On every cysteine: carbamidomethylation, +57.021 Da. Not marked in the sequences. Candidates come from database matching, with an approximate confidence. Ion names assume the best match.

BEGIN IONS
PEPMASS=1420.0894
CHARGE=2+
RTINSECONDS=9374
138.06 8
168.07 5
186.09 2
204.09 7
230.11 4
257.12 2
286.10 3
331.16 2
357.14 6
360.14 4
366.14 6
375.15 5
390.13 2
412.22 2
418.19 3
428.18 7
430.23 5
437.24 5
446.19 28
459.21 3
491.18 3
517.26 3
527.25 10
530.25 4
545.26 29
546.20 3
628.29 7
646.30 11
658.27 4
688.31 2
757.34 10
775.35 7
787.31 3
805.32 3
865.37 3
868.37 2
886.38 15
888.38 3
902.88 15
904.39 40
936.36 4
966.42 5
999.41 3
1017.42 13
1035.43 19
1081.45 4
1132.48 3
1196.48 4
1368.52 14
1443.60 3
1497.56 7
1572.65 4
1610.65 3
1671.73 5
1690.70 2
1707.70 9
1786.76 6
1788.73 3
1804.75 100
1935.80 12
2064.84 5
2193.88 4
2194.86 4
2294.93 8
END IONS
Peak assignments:
  865.37 y7
  966.42 y8
  1081.45 y9
  1196.48 y10
  1368.52 y12
  1497.56 y13
  1610.65 y14
  1707.70 y15
  1804.75 y16
  902.88 y16++
  1935.80 y17
  2064.84 y18
  2193.88 y19
  2294.93 y20
  375.15 b4
  446.19 b5
  545.26 b6
  646.30 b7
  775.35 b8
  904.39 b9
  1035.43 b10
  1132.48 b11
  1786.76 y16-H2O
  286.10 b3-H2O
  357.14 b4-H2O
  428.18 b5-H2O
  527.25 b6-H2O
  628.29 b7-H2O
  757.34 b8-H2O
  886.38 b9-H2O
  1017.42 b10-H2O
  418.19 a5
  517.26 a6
  230.11 int. SAA
  331.16 int. TSAA
  360.14 int. TEE
  390.13 int. EEM
  437.24 int. PPLE
  459.21 int. VTEE
  491.18 int. TEEM
Shortlist:
1. DTSAAVTEEMPPLEGDDDTSRMEEVD (99%)
PTMs: none
Calculated monoisotopic mass: 2838.1695 Da
Bond coverage: 15 of 25
Organism: Homo sapiens
Precursor neutral mass: 2838.164 Da
Residues the ladder does not order: D1-A4, G15-D16, S20-D26

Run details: Sample species: Homo sapiens. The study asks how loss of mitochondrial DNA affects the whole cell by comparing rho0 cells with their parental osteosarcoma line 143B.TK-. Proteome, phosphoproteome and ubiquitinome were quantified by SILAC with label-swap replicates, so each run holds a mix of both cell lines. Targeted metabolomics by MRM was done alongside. Recorded for this sample: material: cells; strain: 143B.TK- and its rho0 derivative (mixed); method: SILAC labelling, Q Exactive; silac mix: rho0 cells versus parental 143B.TK- cells. Ion dissociation was performed by HCD.